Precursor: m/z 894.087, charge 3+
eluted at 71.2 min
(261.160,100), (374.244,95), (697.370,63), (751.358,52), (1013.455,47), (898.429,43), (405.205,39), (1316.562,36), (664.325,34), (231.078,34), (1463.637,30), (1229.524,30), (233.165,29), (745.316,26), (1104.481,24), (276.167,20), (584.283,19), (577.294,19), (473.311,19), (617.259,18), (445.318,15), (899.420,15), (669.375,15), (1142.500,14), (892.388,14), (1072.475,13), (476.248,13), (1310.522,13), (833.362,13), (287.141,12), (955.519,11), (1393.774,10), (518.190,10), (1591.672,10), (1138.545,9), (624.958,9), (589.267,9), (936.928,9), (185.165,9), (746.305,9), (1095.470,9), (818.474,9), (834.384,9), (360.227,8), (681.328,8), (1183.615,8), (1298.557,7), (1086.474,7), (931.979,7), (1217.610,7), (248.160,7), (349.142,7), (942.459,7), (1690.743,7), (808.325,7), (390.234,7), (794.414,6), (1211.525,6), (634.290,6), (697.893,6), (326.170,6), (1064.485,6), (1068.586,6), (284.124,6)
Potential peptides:
1. LFLVPEGSM[Oxidation]VQFSSEN[Deamidated]FSSTAETR 98%
Intensity explained: 65% | Backbone bonds with an ion: 17 of 23 | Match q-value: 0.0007 | Protein's organism: Cricetulus griseus
Assignments:
(261.160,100) "b(2)", (374.244,95) "b(3)", (697.370,63) "?", (751.358,52) "y(7)", (1013.455,47) "y(9)", (898.429,43) "y(8)", (405.205,39) "y(3)", (1316.562,36) "y(12)", (664.325,34) "y(6)", (231.078,34) "?", (1463.637,30) "y(13)", (1229.524,30) "y(11)", (233.165,29) "a(2)", (745.316,26) "?", (1104.481,24) "y(20)^2", (276.167,20) "y(2)", (584.283,19) "?", (577.294,19) "y(5)", (473.311,19) "b(4)", (617.259,18) "int PEGSM[Oxidation]V", (445.318,15) "a(4)", (899.420,15) "?", (669.375,15) "?", (1142.500,14) "y(10)", (892.388,14) "?", (1072.475,13) "y(20)-CH4SO^2", (476.248,13) "y(4)", (1310.522,13) "?", (833.362,13) "?", (287.141,12) "?", (955.519,11) "?", (1393.774,10) "?", (518.190,10) "int PEGSM[Oxidation]", (1591.672,10) "y(14)", (1138.545,9) "?", (624.958,9) "?", (589.267,9) "?", (936.928,9) "?", (185.165,9) "?", (746.305,9) "?", (1095.470,9) "y(20)-H2O^2", (818.474,9) "?", (834.384,9) "?", (360.227,8) "int FLV", (681.328,8) "?", (1183.615,8) "?", (1298.557,7) "y(12)-H2O", (1086.474,7) "?", (931.979,7) "?", (1217.610,7) "b(11)", (248.160,7) "?", (349.142,7) "?", (942.459,7) "?", (1690.743,7) "y(15)", (808.325,7) "?", (390.234,7) "?", (794.414,6) "?", (1211.525,6) "y(11)-H2O", (634.290,6) "?", (697.893,6) "?", (326.170,6) "int VPE", (1064.485,6) "?", (1068.586,6) "?", (284.124,6) "int PEG"

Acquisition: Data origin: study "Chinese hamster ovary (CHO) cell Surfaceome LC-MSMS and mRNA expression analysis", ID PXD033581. The sample is from Cricetulus griseus. Sample details: strain: CHO cells; material: cells; extract: cell surface capture N-glycopeptides (biotin hydrazide, streptavidin, PNGaseF release). Digest: trypsin. Which instrument? Q Exactive HF-X.